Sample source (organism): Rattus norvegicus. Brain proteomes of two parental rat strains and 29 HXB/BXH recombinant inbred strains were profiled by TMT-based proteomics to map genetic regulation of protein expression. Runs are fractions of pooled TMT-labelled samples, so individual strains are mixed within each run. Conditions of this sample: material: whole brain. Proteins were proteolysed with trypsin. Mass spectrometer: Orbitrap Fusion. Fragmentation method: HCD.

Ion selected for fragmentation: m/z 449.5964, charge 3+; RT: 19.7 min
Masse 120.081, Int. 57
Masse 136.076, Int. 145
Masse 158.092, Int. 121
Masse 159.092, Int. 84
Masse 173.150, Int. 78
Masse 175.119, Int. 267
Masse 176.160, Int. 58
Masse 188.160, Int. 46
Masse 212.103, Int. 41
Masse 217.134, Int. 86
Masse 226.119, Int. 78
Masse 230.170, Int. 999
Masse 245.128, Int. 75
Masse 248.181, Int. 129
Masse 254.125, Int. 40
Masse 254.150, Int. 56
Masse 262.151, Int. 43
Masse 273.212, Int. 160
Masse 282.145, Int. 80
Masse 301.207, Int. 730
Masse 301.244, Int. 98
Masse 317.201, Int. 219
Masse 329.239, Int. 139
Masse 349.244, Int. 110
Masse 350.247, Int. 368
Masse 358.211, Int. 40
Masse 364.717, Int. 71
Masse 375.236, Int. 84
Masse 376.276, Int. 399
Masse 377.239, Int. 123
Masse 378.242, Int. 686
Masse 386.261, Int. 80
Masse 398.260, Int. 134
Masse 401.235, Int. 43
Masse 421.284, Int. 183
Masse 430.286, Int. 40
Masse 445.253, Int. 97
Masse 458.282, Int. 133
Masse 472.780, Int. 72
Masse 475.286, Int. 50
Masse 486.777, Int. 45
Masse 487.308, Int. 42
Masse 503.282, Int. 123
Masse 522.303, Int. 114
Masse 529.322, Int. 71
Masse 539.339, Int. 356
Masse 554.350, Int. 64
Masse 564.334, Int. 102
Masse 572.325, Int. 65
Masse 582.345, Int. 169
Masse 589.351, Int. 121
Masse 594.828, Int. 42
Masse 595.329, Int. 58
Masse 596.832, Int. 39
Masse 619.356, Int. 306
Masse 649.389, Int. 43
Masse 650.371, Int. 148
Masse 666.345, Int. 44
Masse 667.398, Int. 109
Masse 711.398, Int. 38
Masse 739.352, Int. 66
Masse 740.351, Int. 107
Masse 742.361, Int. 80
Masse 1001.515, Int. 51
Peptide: [TMT6plex]-VENRPFLSR
Certainty: 99%
Precursor error: +0.3 ppm
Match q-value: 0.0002
Source protein: Neurotrimin (Ntm, Q62718)
Protein positions: 271-279
Ion assignments: immonium F (120.081), y1-NH3 (158.092), y1 (175.119), tag ion (230.170), y2-NH3 (245.128), y2 (262.151), a1 (301.244), b1 (329.239), y3-NH3 (358.211), b4^2 (364.717), y3 (375.236), a2 (430.286), y7^2 (445.253), b2 (458.282), b6^2 (486.777), y4 (522.303), b3 (572.325), y5 (619.356), b4-NH3 (711.398), y8-NH3 (1001.515)